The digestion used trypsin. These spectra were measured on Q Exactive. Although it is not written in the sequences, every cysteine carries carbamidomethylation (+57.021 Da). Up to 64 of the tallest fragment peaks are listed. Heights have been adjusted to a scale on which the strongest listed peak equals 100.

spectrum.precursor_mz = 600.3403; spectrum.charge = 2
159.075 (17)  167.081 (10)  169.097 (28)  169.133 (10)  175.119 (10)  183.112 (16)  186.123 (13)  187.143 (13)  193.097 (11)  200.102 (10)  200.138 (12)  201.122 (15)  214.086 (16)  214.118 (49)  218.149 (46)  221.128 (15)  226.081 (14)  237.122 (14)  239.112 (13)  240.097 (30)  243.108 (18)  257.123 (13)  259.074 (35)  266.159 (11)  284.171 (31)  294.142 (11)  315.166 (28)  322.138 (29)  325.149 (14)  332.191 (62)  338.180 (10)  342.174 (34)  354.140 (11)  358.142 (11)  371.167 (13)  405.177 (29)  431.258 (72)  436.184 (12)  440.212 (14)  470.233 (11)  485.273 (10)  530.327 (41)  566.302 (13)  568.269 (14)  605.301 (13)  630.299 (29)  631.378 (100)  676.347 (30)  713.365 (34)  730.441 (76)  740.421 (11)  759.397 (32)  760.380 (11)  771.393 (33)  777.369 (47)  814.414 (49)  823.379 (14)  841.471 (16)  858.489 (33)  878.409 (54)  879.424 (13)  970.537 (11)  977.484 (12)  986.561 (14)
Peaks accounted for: a2 = 186.123; y2-H2O = 200.138; y2-NH3 = 201.122; b2 = 214.118; y2 = 218.149; int(NQ) = 243.108; int(QQ) = 257.123; y3-NH3 = 315.166; b3-NH3 = 325.149; y3 = 332.191; b3 = 342.174; int(NQQ) = 371.167; y4 = 431.258; b4 = 470.233; y9-NH3 2+ = 485.273; y5 = 530.327; y6 = 631.378; y7 = 730.441; y8-NH3 = 841.471; y9 = 986.561
Possible sequences:
#1 VNQQVTVVNAK (prob. 99%)
Mods: none
Molecular formula: C51H90N16O17
Error: -0.8 ppm
Intensity explained: 43%
Measured neutral mass: 1198.666 Da